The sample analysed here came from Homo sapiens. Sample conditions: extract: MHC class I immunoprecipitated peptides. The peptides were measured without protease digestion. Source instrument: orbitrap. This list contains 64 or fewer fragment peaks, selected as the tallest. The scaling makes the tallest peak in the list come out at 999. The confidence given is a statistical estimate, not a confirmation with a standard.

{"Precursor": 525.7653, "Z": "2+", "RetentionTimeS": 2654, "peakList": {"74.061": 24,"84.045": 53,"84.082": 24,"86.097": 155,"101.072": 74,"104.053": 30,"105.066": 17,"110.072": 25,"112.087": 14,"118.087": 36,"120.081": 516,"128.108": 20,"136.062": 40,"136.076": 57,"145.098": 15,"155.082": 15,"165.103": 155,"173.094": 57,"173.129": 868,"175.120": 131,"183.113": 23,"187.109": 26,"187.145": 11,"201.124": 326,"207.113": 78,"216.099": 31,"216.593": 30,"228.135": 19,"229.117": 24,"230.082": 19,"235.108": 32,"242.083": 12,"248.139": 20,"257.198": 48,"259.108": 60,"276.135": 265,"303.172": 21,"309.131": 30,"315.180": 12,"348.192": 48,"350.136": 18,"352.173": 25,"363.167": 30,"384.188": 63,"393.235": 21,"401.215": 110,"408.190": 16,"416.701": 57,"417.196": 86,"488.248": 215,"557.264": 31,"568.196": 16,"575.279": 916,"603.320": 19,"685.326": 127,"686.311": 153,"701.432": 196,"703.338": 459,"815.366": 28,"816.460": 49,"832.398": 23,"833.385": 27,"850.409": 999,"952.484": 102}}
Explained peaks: 850.409 is y7 | 575.279 is y5 | 173.129 is a2 | 120.081 is immonium F | 703.338 is y6 | 201.124 is b2 | 276.135 is int FQ | 488.248 is y4 | 86.097 is immonium L/I | 686.311 is y6-NH3 | 175.120 is y1 | 685.326 is y6-H2O | 401.215 is y3 | 417.196 is y7-NH3^2 | 101.072 is immonium Q | 384.188 is y3-NH3 | 416.701 is y7-H2O^2 | 84.045 is immonium E-H2O | 348.192 is b3 | 216.099 is int QS | 557.264 is y5-H2O | 363.167 is int FQS | 833.385 is y7-NH3 | 352.173 is y6^2 | 832.398 is y7-H2O | 183.113 is b2-H2O | 248.139 is int FQ-CO | 112.087 is immonium R-NH3
Shortlist:
1. SIFQSSPER (confidence 0.50)
2. SLFQSSPER (confidence 0.50)
Precursor neutral mass: 1049.516 Da